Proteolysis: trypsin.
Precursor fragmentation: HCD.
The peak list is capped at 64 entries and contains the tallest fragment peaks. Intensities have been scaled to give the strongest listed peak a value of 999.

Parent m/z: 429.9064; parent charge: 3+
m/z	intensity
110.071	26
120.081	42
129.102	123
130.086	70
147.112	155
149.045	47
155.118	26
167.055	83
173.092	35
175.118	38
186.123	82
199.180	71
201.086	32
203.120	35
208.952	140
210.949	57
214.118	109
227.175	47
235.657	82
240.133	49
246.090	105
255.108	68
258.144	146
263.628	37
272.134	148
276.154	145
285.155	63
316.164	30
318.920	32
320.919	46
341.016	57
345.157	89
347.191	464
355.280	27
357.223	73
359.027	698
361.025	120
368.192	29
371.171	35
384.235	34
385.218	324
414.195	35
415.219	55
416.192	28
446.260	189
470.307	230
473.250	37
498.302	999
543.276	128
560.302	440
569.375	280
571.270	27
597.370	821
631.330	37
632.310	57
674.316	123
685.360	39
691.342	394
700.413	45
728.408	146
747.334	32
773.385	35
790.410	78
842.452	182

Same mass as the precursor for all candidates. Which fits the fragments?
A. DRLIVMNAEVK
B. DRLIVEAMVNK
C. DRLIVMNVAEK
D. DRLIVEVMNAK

C: DRLIVMNVAEK. Matching the b and y ions to the spectrum gives 11 for A, 7 for B, 13 for C and 7 for D.

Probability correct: 0.99
Peak labels: [(129.102, "y1-H2O"), (130.086, "y1-NH3"), (147.112, "y1"), (173.092, "AE-CO internal"), (186.123, "NV-CO internal"), (199.180, "LI-CO internal"), (201.086, "AE internal"), (214.118, "NV internal"), (227.175, "LI internal"), (246.090, "MN internal"), (255.108, "b2-NH3"), (258.144, "y2-H2O"), (272.134, "b2"), (276.154, "y2"), (285.155, "NVA internal"), (345.157, "VMN internal"), (347.191, "y3"), (357.223, "a3"), (368.192, "b3-NH3"), (385.218, "b3"), (414.195, "NVAE internal"), (416.192, "MNVA internal"), (446.260, "y4"), (470.307, "a4"), (498.302, "b4"), (543.276, "y5-NH3"), (560.302, "y5"), (569.375, "a5"), (597.370, "b5"), (674.316, "y6-NH3"), (691.342, "y6"), (700.413, "a6"), (728.408, "b6"), (773.385, "y7-NH3"), (790.410, "y7"), (842.452, "b7")]